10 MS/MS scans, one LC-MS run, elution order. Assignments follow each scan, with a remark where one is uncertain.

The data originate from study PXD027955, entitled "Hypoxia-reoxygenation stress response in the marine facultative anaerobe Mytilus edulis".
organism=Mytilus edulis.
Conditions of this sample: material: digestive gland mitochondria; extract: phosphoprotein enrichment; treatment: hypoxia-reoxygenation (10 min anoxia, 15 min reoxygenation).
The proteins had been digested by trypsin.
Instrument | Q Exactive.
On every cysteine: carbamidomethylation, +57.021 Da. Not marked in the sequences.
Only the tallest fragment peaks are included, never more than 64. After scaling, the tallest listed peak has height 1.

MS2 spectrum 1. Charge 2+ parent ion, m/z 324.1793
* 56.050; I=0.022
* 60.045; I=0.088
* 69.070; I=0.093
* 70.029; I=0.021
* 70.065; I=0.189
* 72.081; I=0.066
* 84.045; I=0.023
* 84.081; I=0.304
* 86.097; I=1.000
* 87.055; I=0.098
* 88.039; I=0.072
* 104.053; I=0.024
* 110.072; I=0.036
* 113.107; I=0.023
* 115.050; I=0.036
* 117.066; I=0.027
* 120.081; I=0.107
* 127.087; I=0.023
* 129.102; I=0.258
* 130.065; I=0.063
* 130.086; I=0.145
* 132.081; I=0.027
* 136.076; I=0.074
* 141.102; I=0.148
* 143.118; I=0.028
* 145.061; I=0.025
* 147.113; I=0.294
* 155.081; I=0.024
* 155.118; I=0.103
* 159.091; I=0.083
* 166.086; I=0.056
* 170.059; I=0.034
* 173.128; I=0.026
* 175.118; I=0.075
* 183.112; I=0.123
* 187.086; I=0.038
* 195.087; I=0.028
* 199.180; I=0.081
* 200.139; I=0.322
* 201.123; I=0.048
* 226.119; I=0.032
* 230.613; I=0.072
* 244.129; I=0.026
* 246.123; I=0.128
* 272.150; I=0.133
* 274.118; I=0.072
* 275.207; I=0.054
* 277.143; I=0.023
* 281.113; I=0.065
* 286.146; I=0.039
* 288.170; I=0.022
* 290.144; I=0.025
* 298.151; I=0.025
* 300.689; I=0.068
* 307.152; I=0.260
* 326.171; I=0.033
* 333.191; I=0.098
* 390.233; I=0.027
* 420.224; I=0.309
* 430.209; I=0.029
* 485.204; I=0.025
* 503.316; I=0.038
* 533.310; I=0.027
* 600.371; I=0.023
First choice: none found

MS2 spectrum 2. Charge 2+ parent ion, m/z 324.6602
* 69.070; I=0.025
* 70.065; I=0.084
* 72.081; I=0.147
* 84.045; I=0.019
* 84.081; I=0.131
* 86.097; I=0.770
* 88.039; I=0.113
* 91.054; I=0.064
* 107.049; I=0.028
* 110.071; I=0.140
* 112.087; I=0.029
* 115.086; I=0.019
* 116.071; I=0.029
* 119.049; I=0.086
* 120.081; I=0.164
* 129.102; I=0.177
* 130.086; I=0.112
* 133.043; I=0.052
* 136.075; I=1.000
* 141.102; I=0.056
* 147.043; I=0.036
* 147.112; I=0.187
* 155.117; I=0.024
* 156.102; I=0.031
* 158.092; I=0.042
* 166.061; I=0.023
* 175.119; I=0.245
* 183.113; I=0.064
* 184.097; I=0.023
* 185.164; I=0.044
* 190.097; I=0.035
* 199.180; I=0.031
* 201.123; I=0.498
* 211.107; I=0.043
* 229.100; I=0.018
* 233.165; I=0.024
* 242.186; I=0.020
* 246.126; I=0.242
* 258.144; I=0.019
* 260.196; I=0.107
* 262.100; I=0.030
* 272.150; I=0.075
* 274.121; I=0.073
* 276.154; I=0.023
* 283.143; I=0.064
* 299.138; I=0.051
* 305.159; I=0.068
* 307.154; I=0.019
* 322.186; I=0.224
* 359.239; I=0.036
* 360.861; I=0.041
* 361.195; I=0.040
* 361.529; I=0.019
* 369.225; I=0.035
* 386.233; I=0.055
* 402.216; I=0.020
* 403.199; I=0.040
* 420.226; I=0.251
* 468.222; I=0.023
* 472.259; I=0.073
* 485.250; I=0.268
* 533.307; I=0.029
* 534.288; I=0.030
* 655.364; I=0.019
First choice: no peptide assigned

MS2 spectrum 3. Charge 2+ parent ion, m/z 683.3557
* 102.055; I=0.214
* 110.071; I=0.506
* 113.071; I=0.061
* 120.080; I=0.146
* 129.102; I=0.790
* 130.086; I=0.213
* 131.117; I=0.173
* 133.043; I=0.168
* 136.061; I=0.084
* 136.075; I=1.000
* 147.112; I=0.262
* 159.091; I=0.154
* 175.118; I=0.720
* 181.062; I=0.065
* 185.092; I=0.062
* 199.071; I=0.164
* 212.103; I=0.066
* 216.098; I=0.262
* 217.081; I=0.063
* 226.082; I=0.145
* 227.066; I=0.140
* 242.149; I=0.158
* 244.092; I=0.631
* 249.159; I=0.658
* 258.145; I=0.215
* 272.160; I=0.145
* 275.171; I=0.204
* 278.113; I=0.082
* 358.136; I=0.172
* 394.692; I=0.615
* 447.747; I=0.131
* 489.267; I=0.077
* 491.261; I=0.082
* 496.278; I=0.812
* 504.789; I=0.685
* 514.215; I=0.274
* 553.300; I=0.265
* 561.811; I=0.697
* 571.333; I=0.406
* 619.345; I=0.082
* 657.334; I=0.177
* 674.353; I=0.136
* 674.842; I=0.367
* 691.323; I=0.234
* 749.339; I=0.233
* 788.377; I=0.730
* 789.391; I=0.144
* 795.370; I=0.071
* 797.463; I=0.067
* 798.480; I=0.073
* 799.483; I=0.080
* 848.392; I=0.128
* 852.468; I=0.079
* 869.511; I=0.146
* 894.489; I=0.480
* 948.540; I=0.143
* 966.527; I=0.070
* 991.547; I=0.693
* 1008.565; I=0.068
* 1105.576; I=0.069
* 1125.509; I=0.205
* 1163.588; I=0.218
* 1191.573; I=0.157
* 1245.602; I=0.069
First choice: NENPPSRPIWR
Est. probability: 0.65
Could also be: none of these, probability 0.35
Assignments:
| m/z | ion |
|---|---|
| 102.06 | imm. E |
| 159.09 | imm. W |
| 175.12 | y(1) |
| 185.09 | internal-PS |
| 212.10 | internal-NP |
| 216.10 | a(2) |
| 226.08 | b(2)-H2O |
| 227.07 | b(2)-NH3 |
| 244.09 | b(2) |
| 358.14 | b(3) |
| 447.75 | y(7)-NH3²⁺ |
| 496.28 | y(8)-NH3²⁺ |
| 504.79 | y(8)²⁺ |
| 553.30 | y(9)-NH3²⁺ |
| 561.81 | y(9)²⁺ |
| 571.33 | y(4) |
| 674.35 | precursor-H2O²⁺ |
| 674.84 | precursor-NH3²⁺ |
| 795.37 | b(7) |
| 894.49 | y(7)-NH3 |
| 991.55 | y(8)-NH3 |
| 1008.57 | y(8) |

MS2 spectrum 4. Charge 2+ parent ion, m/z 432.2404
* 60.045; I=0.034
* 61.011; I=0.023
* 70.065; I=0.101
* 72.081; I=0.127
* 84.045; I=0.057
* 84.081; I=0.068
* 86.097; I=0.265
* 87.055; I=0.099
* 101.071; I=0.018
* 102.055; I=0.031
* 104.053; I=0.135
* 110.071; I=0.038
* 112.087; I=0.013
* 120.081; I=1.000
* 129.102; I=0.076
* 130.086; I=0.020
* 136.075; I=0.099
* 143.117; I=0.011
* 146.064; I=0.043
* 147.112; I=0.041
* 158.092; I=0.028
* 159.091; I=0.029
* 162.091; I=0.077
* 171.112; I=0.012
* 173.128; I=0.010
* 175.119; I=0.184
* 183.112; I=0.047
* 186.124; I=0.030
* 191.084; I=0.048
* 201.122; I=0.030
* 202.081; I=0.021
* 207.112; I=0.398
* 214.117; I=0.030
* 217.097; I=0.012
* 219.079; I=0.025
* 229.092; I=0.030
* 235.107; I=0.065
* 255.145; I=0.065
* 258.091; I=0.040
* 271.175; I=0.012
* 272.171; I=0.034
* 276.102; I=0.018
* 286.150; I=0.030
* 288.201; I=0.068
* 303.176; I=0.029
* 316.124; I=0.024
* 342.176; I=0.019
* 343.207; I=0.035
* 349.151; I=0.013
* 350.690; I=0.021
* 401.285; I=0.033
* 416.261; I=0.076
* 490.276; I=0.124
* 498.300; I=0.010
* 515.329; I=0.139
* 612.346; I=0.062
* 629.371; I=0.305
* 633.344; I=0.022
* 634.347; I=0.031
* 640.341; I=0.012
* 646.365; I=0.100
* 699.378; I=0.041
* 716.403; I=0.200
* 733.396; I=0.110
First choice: FSNNILR
Est. probability: 0.95
Assignments:
| m/z | ion |
|---|---|
| 60.05 | imm. S |
| 86.10 | imm. L/I |
| 87.06 | imm. N |
| 112.09 | imm. R-NH3 |
| 120.08 | imm. F |
| 158.09 | y(1)-NH3 |
| 175.12 | y(1) |
| 202.08 | internal-SN |
| 207.11 | a(2) |
| 217.10 | b(2)-H2O |
| 229.09 | internal-NN |
| 235.11 | b(2) |
| 271.18 | y(2)-NH3 |
| 288.20 | y(2) |
| 316.12 | internal-SNN |
| 342.18 | internal-NNI |
| 349.15 | b(3) |
| 401.29 | y(3) |
| 498.30 | y(4)-NH3 |
| 515.33 | y(4) |
| 612.35 | y(5)-NH3 |
| 629.37 | y(5) |
| 699.38 | y(6)-NH3 |
| 716.40 | y(6) |

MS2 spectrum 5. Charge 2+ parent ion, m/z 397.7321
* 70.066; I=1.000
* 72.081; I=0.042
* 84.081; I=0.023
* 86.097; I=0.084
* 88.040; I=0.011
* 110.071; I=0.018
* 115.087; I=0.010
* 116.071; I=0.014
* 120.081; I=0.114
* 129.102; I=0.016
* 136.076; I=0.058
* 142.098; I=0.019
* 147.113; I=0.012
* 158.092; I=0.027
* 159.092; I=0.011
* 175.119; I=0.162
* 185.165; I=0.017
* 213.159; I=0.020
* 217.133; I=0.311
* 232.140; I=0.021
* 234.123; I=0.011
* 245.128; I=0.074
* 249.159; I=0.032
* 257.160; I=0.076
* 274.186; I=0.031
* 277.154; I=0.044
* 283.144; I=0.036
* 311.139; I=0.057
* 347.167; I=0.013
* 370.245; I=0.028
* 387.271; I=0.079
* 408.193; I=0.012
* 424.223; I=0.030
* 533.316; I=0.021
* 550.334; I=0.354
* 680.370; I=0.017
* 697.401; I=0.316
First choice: no peptide assigned

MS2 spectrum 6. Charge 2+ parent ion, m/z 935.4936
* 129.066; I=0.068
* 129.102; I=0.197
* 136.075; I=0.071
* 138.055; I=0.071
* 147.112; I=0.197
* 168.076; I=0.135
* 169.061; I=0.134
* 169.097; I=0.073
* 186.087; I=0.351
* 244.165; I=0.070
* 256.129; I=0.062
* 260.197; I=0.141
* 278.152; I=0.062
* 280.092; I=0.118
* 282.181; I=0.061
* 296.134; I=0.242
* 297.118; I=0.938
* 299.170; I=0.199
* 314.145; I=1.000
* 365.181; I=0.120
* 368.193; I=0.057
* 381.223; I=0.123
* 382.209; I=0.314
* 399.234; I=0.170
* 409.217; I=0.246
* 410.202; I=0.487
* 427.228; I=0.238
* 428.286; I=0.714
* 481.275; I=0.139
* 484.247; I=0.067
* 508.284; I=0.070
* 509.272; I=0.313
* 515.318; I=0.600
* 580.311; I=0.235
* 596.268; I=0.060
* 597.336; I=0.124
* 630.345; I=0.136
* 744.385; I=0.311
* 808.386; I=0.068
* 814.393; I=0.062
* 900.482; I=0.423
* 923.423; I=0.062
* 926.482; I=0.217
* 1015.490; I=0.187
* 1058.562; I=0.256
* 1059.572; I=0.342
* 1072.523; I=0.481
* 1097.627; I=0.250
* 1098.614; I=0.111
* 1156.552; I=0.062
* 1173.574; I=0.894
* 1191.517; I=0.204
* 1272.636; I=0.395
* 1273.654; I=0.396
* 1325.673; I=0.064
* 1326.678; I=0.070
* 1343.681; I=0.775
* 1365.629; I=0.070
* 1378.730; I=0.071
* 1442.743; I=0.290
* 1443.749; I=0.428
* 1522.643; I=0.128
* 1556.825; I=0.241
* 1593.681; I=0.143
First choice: no reliable match
Seems to contain ions of: QGQIVAVTGDGVNDSPALK (2+), giving y(1) 147.11, b(2) 186.09, y(2) 260.20, b(3) 314.15, b(4) 427.23, y(4) 428.29, y(5) 515.32, b(6) 597.34, y(6) 630.35, y(7) 744.39, y(9) 900.48, y(11) 1072.52, y(12) 1173.57, y(13) 1272.64, y(14) 1343.68, y(15) 1442.74

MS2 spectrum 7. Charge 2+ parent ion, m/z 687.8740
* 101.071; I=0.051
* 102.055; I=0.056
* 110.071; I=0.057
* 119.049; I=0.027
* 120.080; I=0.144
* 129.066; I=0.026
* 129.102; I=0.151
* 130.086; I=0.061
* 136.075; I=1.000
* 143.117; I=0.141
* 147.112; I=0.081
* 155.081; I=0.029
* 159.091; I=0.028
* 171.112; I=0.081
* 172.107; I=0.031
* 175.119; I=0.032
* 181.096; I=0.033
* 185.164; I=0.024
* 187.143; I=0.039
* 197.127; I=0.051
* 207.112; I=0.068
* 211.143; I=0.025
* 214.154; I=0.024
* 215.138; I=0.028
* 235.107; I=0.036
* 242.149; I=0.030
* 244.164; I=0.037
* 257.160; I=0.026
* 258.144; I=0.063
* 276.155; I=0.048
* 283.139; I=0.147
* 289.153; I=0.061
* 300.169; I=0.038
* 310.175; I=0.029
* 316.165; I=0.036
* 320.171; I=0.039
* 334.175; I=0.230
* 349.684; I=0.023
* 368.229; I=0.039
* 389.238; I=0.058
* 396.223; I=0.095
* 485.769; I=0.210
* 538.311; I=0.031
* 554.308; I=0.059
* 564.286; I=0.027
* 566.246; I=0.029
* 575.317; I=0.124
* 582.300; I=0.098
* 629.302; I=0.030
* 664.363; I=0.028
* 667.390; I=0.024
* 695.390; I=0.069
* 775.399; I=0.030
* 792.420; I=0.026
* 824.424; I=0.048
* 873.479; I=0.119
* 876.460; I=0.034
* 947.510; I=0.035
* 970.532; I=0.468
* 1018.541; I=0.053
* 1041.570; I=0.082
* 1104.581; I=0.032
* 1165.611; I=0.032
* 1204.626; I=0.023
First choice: no reliable match

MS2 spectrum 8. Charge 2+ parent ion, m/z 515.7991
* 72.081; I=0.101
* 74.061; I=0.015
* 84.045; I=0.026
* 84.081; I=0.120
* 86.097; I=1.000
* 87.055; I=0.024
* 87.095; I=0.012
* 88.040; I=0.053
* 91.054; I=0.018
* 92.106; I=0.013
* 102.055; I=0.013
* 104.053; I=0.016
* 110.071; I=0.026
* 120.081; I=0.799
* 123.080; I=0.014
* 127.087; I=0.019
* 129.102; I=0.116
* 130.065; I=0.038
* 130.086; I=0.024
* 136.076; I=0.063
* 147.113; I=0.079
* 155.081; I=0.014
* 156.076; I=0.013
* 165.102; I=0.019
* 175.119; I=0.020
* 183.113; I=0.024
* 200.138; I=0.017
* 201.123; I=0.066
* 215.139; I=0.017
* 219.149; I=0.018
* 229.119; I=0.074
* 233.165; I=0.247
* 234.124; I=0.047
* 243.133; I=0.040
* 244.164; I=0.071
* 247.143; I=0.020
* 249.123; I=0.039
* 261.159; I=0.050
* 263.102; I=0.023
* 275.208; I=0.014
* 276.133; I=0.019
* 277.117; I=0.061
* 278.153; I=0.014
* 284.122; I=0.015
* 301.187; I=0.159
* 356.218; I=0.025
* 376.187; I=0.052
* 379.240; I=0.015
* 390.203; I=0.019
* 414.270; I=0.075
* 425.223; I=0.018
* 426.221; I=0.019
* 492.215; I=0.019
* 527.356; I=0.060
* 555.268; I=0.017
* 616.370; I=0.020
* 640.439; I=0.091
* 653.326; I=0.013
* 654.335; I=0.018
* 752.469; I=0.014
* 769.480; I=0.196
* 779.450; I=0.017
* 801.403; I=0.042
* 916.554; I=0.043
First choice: SSSGKGIGLPK
Est. probability: 0.55
Could also be: none of these, probability 0.45
Assignments:
| m/z | ion |
|---|---|
| 84.08 | imm. K-NH3 |
| 86.10 | imm. L/I |
| 129.10 | y(1)-H2O |
| 130.09 | y(1)-NH3 |
| 147.11 | y(1) |
| 244.16 | y(2) |
| 414.27 | y(4) |
| 527.36 | y(5) |
| 752.47 | y(8)-NH3 |
| 769.48 | y(8) |

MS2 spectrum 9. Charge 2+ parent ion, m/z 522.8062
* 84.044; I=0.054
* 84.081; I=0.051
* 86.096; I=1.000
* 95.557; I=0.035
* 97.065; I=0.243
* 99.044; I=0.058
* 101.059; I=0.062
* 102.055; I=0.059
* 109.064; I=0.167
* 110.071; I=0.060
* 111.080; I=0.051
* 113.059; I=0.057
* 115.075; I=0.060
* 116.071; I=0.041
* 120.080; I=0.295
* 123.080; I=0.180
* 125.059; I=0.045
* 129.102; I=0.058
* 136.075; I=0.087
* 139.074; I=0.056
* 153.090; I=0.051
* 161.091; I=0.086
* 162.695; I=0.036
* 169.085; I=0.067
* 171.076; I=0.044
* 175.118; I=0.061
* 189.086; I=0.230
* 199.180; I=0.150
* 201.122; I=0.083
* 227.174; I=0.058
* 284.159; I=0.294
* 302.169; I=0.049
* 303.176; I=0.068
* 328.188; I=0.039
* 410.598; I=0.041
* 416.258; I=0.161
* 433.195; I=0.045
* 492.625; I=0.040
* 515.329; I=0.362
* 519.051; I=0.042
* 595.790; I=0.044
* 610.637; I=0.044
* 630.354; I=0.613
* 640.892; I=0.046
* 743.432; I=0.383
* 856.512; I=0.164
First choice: TSLLDVLAGR
Est. probability: 0.99
Assignments:
| m/z | ion |
|---|---|
| 86.10 | imm. L/I |
| 161.09 | a(2) |
| 171.08 | b(2)-H2O |
| 175.12 | y(1) |
| 189.09 | b(2) |
| 199.18 | internal-LL-CO |
| 201.12 | internal-SL |
| 227.17 | internal-LL |
| 284.16 | b(3)-H2O |
| 302.17 | b(3) |
| 303.18 | y(3) |
| 328.19 | internal-LDV |
| 416.26 | y(4) |
| 515.33 | y(5) |
| 630.35 | y(6) |
| 743.43 | y(7) |
| 856.51 | y(8) |

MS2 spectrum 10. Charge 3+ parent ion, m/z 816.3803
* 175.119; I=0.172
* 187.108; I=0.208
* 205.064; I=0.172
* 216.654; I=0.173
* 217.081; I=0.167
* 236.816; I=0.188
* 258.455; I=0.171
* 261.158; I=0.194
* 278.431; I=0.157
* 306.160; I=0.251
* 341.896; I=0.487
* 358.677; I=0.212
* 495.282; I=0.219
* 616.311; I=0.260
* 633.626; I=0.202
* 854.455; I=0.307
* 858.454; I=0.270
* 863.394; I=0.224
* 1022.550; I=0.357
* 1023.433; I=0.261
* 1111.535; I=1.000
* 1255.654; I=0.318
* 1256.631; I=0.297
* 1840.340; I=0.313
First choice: unassigned